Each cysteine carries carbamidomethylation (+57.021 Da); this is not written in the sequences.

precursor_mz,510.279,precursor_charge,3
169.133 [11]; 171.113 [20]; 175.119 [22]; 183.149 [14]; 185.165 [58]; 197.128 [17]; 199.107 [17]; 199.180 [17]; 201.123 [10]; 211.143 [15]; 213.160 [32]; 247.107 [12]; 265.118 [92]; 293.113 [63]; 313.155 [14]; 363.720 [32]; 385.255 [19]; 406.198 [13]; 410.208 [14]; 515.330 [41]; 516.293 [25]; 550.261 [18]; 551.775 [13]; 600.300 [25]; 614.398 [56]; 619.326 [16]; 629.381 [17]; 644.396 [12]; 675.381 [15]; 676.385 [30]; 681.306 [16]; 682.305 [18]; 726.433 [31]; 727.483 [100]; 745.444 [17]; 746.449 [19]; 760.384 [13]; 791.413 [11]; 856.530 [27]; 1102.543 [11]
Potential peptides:
* VIVPPPTTYEDAVK, probability 60%
* another sequence or form, probability 40%
Precursor neutral mass: 1527.815 Da
What each peak is: {"a2": 185.165, "b2": 213.160, "y11-H2O++": 600.300, "y10-H2O++": 551.775, "y10-H2O": 1102.543}
Likely also present: YEIVQLVR (2+, m/z 510.30): y1 175.119, b2 293.113, b3 406.198, y4 515.330, y5 614.398, y6 727.483, y7 856.530

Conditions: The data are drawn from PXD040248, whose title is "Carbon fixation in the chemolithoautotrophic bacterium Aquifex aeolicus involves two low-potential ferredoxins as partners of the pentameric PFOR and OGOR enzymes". This sample is of Aquifex aeolicus origin. Conditions of this sample: strain: VF5; material: cells; medium: SME mineral medium with thiosulfate under H2/CO2; time: late exponential phase; extract: total protein extract (5% SDS), S-Trap digestion. The digesting enzyme was trypsin. The mass spectrometer used was Q Exactive, with HCD as the fragmentation method.